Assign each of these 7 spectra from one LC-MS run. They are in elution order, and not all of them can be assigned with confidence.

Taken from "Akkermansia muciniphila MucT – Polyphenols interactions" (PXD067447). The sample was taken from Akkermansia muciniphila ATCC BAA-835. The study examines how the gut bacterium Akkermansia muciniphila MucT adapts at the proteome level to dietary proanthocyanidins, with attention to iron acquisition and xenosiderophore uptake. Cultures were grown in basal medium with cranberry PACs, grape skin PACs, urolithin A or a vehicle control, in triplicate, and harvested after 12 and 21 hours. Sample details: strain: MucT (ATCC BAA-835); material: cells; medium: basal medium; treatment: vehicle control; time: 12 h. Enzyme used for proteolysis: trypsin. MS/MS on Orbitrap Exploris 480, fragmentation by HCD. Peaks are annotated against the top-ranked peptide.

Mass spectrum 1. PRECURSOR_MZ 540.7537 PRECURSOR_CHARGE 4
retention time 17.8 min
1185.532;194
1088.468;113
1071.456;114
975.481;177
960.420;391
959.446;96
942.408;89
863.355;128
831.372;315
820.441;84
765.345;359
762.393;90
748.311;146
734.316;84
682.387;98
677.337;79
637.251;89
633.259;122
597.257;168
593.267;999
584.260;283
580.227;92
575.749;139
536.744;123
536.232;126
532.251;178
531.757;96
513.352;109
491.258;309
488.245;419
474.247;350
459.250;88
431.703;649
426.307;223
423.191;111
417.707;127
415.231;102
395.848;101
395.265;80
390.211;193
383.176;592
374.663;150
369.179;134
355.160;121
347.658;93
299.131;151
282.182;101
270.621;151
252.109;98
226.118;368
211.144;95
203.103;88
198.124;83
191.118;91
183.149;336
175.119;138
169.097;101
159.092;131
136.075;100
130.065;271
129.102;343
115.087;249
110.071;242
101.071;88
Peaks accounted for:
593.267 y10^2
431.703 b9^2
383.176 b8^2
488.245 b10^2
960.420 y8
226.118 int(PQ)
765.345 b8
183.149 int(PI-28)
831.372 y7
491.258 y4
584.260 y10-18^2
110.071 immonium H
1185.532 y10
390.211 y3
975.481 b10
597.257 b6
299.131 b6^2
270.621 b5^2
374.663 b8-17^2
175.119 y1
159.092 immonium W
536.232 y9-17^2
355.160 int(PQE)
1071.456 y9-17
1088.468 y9
423.191 b9-17^2
282.182 int(API)
169.097 b2-17
252.109 int(NH)
211.144 int(PI)
347.658 b7^2
580.227 b6-17
942.408 y8-18
101.071 immonium Q
198.124 int(PQ-28)
677.337 y5
First choice: KGCNHGPAPIPQEGN[Ammonia-loss]WTQSR
How sure: 40%
Observed mass: 2158.986 Da

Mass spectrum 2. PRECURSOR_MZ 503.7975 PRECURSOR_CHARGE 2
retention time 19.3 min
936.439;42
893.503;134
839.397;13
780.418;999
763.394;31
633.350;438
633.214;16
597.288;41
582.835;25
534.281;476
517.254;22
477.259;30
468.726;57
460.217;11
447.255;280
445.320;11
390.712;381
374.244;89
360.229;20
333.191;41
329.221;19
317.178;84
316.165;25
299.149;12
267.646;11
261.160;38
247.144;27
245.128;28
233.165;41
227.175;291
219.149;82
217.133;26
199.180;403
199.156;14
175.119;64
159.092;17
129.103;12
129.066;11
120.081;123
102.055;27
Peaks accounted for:
780.418 y6
534.281 y4
633.350 y5
199.180 a2
390.712 y6^2
227.175 b2
447.255 y7^2
893.503 y7
120.081 immonium F
374.244 b3
317.178 y5^2
219.149 int(FV-28)
175.119 y1
233.165 int(LF-28)
261.160 int(LF)
763.394 y6-17
477.259 y3
247.144 int(FV)
517.254 y4-17
360.229 int(LFV)
267.646 y4^2
First choice: ILFVGC[Propionamide]KR
How sure: 75%
Observed mass: 1005.580 Da

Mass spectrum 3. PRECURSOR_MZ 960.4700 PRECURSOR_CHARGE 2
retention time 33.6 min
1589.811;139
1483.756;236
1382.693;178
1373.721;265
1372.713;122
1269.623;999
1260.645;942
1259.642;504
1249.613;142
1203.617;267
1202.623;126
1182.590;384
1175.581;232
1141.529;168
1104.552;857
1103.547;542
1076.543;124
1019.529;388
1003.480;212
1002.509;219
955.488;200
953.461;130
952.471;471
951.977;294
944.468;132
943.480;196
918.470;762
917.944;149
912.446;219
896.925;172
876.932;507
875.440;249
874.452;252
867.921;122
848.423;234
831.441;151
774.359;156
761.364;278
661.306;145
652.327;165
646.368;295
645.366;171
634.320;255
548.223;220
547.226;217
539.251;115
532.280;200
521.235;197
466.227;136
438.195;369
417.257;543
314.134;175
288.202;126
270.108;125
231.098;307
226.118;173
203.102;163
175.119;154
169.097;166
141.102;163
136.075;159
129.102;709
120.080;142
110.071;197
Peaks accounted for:
1260.645 b12
1103.547 y10
1259.642 y12
952.471 precursor-17^2+i
231.098 b2
951.977 precursor-17^2
761.364 y7
1373.721 b13
874.452 y8
548.223 b5
1002.509 y9
547.226 y5
314.134 b3-18
203.102 a2
175.119 y1
661.306 b6
1202.623 y11
1372.713 y13
First choice: TETTDLGVTQLTLSN[Ammonia-loss]GMR
How sure: 70%
Observed mass: 1918.925 Da

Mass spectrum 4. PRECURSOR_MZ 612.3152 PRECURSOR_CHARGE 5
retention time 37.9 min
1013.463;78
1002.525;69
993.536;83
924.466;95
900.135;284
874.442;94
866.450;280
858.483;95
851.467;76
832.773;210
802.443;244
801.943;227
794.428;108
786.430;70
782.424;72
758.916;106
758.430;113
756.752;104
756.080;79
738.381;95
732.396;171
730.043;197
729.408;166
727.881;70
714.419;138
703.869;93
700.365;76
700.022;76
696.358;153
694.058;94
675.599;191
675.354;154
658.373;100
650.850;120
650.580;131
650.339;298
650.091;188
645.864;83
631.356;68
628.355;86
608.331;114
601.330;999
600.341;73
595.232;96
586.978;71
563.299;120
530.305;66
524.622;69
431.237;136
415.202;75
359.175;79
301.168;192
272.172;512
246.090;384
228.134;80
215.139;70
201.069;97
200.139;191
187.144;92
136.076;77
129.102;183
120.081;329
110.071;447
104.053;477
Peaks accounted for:
601.330 y5
104.053 immonium M
110.071 immonium H
246.090 b2
900.135 y24^3
866.450 y23^3
832.773 y22^3
301.168 y5^2
200.139 int(NL-28)
732.396 y19^3
714.419 y6
794.428 y21^3
694.058 y18^3
187.144 int(LT-28)
993.536 y9
228.134 int(NL)
359.175 b3
756.080 y20^3
136.076 immonium Y
851.467 y7
215.139 int(LT)
First choice: MNLTTDDADGKIRLDQYLAAHLPELSR at M+1
How sure: 85%
Share of listed intensity explained: 45%
Observed mass: 3056.540 Da (M+1 peak)

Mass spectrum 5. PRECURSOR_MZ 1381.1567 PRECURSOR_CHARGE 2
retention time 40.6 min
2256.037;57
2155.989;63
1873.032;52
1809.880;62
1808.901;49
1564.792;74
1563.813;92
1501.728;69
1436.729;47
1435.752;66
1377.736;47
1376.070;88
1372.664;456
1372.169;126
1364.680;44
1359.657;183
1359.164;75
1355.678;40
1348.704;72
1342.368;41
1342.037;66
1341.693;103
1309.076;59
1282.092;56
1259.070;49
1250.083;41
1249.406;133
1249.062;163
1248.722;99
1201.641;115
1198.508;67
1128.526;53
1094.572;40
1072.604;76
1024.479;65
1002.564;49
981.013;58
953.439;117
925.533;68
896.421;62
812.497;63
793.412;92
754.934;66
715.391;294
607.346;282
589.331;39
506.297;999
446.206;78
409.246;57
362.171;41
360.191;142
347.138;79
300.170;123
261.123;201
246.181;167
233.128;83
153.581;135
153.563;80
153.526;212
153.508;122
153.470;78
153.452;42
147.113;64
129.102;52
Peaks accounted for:
506.297 y4
1372.664 precursor-17^2
715.391 b6
607.346 y5
261.123 int(PY)
246.181 y2
360.191 int(PYV)
1372.169 precursor-18^2
953.439 y9
1201.641 b10
793.412 y7
1563.813 b14
233.128 int(PY-28)
347.138 b3
446.206 b4
1072.604 b9
1348.704 b11
925.533 b8
1198.508 y11
1435.752 b12
1024.479 y10
147.113 y1
896.421 y8
2256.037 b21
409.246 y3
1128.526 b21^2
129.102 y1-18
1808.901 b16
1250.083 b23-17^2
362.171 int(TPY)
589.331 y5-18
First choice: SMQVLRPLFEFSGAC[Propionamide]AGCGETPYVK
How sure: 75%
Observed mass: 2760.299 Da

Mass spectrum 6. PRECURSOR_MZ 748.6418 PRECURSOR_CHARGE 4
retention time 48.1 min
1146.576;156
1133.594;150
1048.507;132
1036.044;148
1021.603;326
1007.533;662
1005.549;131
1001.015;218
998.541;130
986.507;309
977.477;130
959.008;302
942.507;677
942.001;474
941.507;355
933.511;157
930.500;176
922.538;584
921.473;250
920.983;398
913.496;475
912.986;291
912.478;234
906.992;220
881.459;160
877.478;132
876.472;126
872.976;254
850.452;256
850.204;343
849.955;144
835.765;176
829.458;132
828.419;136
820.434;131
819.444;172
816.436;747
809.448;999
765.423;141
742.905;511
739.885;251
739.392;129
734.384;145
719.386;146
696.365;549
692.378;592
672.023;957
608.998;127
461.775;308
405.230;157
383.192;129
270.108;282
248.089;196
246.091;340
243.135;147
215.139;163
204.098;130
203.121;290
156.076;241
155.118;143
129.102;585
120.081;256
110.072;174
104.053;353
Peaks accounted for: none made
First choice: none found
Observed mass: 2990.538 Da

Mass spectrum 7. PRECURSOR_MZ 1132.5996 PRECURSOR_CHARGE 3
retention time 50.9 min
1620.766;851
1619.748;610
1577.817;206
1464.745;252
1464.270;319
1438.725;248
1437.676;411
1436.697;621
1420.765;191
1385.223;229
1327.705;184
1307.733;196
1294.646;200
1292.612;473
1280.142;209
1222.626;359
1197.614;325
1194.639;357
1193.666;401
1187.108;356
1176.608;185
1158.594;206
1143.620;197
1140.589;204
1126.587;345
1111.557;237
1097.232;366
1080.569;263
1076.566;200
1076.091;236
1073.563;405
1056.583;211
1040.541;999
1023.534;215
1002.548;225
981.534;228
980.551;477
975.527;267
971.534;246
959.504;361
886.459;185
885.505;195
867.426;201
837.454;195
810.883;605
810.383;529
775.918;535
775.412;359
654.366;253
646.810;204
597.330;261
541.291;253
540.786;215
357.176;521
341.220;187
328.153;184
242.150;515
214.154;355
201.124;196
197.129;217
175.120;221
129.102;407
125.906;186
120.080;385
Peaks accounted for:
1619.748 y14
810.883 y14^2+i
775.918 b14^2+i
810.383 y14^2
357.176 b3
1292.612 y11
1193.666 b11
775.412 b14^2
1126.587 precursor-17^3
1080.569 b10
597.330 b11^2
541.291 b10^2+i
175.120 y1
540.786 b10^2
646.810 y11^2
1176.608 b11-17
328.153 int(PET)
First choice: EINPKGELQAILQDILPETPSYETEEKGPR at M+1
How sure: 60%
Observed mass: 3394.777 Da (M+1 peak)